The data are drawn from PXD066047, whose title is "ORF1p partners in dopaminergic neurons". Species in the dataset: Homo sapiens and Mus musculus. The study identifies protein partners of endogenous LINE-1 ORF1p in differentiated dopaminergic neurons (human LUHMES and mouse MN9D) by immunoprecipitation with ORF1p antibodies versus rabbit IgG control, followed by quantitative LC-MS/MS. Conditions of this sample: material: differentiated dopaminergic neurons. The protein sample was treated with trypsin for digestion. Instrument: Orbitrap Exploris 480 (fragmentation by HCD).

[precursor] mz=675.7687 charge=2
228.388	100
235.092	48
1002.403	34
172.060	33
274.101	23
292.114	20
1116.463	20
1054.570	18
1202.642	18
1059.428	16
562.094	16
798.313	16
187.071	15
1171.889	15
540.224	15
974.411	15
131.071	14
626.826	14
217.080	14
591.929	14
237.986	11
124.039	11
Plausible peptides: {"GGSGGSHGGGSGFGGES": "85%"}
Modifications: none
Formula: C52H75N19O24
Theoretical neutral mass: 1349.5232 Da
Intensity explained: 47%
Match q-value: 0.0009
Organism: Homo sapiens
Specificity: one end was not made by the enzyme
Assigned peaks: 187.071 is int GE, 217.080 is y2-H2O, 235.092 is y2, 274.101 is y3-H2O, 292.114 is y3, 540.224 is b7, 798.313 is b11, 974.411 is a13, 1002.403 is b13, 1059.428 is b14, 1116.463 is b15